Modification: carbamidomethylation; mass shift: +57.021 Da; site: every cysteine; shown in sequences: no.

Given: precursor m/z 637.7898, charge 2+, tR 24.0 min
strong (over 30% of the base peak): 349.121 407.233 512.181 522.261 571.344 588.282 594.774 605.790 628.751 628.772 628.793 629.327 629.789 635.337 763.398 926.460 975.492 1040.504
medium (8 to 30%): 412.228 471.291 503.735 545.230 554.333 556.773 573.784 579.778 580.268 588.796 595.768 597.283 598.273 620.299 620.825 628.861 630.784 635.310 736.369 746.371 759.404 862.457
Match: SM(+15.99)NYQLDLM(+15.99)K
Probability: 99%
Runners-up: n/a
PTMs: oxidation on M2 and oxidation on M9
Calculated mass: 1273.5683 Da
Mass error: -2.5 ppm
Intensity explained: 45%
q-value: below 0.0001
Neutral mass: 1273.565 Da
Marked peaks: b3 at 349.121, y3 at 407.233, b4 at 512.181, y4 at 522.261, y5-CH4SO at 571.344, precursor-CH4SO++ at 605.790, precursor-H2O++ at 628.793, y5 at 635.337, y6-NH3 at 746.371, y6 at 763.398, y7 at 926.460, y8 at 1040.504

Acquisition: Taxonomy: Flavobacterium sp. F52. The digesting enzyme was trypsin. Instrument = Orbitrap Fusion.